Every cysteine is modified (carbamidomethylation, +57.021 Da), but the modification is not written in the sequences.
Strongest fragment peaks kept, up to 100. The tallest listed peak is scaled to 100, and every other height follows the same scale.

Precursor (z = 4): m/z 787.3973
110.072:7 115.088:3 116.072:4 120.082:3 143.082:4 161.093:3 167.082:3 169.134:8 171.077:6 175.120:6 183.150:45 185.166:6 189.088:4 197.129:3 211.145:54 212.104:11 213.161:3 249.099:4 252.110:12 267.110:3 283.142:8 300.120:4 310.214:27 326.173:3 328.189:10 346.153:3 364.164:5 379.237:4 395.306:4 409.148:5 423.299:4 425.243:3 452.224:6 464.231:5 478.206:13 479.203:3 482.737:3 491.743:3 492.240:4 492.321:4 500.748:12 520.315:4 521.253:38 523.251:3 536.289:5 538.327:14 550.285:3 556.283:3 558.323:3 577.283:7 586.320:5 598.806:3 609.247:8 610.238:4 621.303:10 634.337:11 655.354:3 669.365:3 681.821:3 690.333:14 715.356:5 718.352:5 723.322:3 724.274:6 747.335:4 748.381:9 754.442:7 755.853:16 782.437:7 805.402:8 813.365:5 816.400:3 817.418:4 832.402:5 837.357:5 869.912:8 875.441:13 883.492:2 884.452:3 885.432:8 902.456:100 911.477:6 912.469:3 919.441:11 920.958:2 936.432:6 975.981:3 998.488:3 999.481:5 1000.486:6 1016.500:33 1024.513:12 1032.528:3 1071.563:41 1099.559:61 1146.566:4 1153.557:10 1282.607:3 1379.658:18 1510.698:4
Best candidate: STEFRPNAPVPLVIDMPEHNPGNLGGTMR (confidence 0.99)
Mods: none | Formula: C136H216N40O42S2 | Monoisotopic mass: 3145.5437 Da | Share of listed intensity explained: 83% | Bond coverage: 23 of 28 | Protein: CTP synthase 2 (CTPS2, Q9NRF8) | Residues: 421-449
Fragment annotation:
y1: 175.12
y4: 464.23
y5: 521.25
y6: 634.34
y7: 748.38
y8: 805.40
y9: 902.46
y10: 1016.50
y11: 1153.56
y11++: 577.28
y12: 1282.61
y13: 1379.66
y13++: 690.33
y14: 1510.70
y14++: 755.85
y15++: 813.37
y16++: 869.91
y17++: 919.44
y18++: 975.98
y19++: 1024.51
b2: 189.09
b5: 621.30
b6: 718.35
b7: 832.40
b8++: 452.22
b9: 1000.49
b9++: 500.75
b10: 1099.56
b10++: 550.29
b11++: 598.81
b12++: 655.35
y10-H2O: 998.49
y10-NH3: 999.48
y13-NH3++: 681.82
y14-NH3++: 747.34
b2-H2O: 171.08
b3-H2O: 300.12
b8-H2O: 885.43
b9-H2O++: 491.74
b9-NH3++: 492.24
a2: 161.09
a10: 1071.56
internal-PV-CO: 169.13
internal-PL-CO: 183.15
internal-LV-CO: 185.17
internal-PV: 197.13
internal-PL: 211.15
internal-PN: 212.10
internal-LV: 213.16
internal-EH-H2O: 249.10
internal-HN: 252.11
internal-EH: 267.11
internal-PNA: 283.14
internal-VPL: 310.21
internal-VID: 328.19
internal-PEH-H2O: 346.15
internal-PEH: 364.16
internal-PLVI: 423.30
internal-PEHN: 478.21
internal-PLVID: 538.33
internal-PLVIDM: 669.37
immonium H: 110.07
immonium F: 120.08

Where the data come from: This sample is of Homo sapiens origin. Peptide fragmentation: HCD.